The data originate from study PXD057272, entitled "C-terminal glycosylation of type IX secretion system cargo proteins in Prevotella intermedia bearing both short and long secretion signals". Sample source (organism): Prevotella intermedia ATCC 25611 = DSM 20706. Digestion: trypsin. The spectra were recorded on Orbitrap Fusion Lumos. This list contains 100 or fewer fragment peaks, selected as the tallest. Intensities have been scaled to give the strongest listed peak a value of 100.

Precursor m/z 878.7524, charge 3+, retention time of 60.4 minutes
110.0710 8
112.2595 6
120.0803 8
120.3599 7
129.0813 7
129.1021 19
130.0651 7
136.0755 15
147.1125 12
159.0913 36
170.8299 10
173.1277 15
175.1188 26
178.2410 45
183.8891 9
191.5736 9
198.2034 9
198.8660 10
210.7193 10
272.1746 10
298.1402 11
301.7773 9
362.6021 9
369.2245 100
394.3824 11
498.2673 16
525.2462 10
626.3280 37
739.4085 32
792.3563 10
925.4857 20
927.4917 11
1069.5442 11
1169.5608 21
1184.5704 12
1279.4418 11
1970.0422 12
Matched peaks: 175.1188 y_1 +R | 272.1746 y_2 +P | 369.2245 y_3 +P | 498.2673 y_4 +E | 626.3280 y_5 +Q | 739.4085 y_6 +I | 925.4857 y_7 +W | 1169.5608 y_9 +DE | 159.0913 imm. W
Proposed sequence: WTDKVMELM[Oxidation]DTVDEWIQEPPR
Assignment confidence: 45%
Runners-up: WTDKVM[Oxidation]ELMDTVDEWIQEPPR (40%)
The doubt is over which residue is modified.
Organism: Prevotella intermedia